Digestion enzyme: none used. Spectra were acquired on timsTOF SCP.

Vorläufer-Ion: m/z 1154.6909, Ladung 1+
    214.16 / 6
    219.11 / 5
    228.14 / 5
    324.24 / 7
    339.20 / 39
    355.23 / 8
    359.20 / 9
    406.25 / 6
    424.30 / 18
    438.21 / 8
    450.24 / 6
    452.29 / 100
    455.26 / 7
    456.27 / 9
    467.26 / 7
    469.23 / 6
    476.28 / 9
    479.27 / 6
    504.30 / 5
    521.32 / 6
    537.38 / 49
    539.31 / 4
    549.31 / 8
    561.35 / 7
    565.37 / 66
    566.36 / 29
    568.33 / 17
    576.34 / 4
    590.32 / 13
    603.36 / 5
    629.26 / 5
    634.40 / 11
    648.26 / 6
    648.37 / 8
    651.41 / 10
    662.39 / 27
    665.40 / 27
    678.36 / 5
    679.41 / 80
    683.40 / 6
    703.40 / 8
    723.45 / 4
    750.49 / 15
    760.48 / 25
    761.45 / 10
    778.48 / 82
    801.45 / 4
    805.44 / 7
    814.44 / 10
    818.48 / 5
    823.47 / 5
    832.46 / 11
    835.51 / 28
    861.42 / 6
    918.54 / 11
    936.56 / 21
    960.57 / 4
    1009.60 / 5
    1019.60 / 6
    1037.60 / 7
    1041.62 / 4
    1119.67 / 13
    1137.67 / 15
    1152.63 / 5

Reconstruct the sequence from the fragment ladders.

Since the precursor at m/z 1154.6909 has charge 1+, its neutral mass is 1153.684 Da.

y ions, from the C-terminus, starting at water plus a proton (19.018):
y 476.28: +457.26 = residues not identified by this step
y 590.32: +114.04 = N
y 703.40: +113.08 = L/I
Step from the last y ion to MH+: 451.29 = residues not identified by this step

b ions read from the N-terminal end; the starting point is a proton (1.007):
b 452.29: +451.28 = residues not identified by this step
b 565.37: +113.08 = L/I
b 679.41: +114.04 = N
b 778.48: +99.07 = V
b 835.51: +57.03 = G
b 936.56: +101.05 = T
b 1037.60: +101.04 = T
From the last b ion up to MH+ less water: 99.08 = V

The steps fix (451.28 Da)LNVGTTV, where a mass stands for residues that they leave open. L is written for L/I.

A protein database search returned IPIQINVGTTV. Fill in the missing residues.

451.28 = IPIQ (calculated 451.279)
Peptide mass: 1153.671 Da (calculated).

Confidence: 99%
Labelled peaks: y5 = 476.28; y6 = 590.32; y7 = 703.40; y10 = 1041.62; b4 = 452.29; b5 = 565.37; b6 = 679.41; b7 = 778.48; b8 = 835.51; b9 = 936.56; b10 = 1037.60; y4-H2O = 359.20; y8-NH3 = 814.44; b6-NH3 = 662.39; b7-H2O = 760.48; b7-NH3 = 761.45; b8-NH3 = 818.48; b9-H2O = 918.54; b10-H2O = 1019.60; a4 = 424.30; a5 = 537.38; a6 = 651.41; a7 = 750.49; a10 = 1009.60; precursor-NH3 = 1137.67; internal IN = 228.14; internal PIQ = 339.20; internal IQI = 355.23; internal QINV = 455.26; internal PIQINV = 665.40